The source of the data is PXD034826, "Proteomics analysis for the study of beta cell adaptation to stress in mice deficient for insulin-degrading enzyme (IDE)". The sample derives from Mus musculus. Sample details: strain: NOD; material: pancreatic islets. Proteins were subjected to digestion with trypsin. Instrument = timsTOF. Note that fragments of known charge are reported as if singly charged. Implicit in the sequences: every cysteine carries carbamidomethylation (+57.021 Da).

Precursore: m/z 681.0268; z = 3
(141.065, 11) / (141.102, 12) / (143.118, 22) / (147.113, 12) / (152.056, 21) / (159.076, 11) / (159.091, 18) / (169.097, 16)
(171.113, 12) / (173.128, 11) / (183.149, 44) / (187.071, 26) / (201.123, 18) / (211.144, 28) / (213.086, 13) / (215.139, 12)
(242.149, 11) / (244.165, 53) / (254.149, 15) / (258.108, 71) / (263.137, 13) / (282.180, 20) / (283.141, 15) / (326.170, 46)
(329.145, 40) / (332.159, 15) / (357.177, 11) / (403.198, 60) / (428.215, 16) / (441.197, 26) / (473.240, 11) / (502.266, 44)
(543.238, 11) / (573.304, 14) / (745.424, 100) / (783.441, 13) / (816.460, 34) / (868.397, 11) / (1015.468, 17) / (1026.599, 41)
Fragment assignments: internal AP-CO = 141.10, internal AV-CO = 143.12, y1 = 147.11, a2 = 159.08, internal AP = 169.10, internal AV = 171.11, internal PI-CO = 183.15, b2 = 187.07, internal PI = 211.14, internal DP = 213.09, internal AAV = 242.15, y2 = 244.17, b3 = 258.11, internal PLA = 282.18, internal DPI = 326.17, b4 = 329.15, internal PAY = 332.16, internal DAAV = 357.18, internal APAY = 403.20, b5 = 428.22, internal DPID = 441.20, internal PIDF = 473.24, internal PAYAV = 502.27, b6 = 543.24, y7 = 745.42, y8 = 816.46, b9 = 868.40, b10 = 1015.47, y10 = 1026.60
Ranked matches:
  ADAAVDPIDFPLAPAYAVPK (confident, 99%)
Modified residues: none | Formula: C96H145N21O28 | Error: +0.9 ppm | Backbone bonds with an ion: 11 of 19 | Source protein: Acetyl-CoA acetyltransferase, mitochondrial (Acat1, Q8QZT1) | Position in protein: 313-332 | Cleavage: one end was not made by the enzyme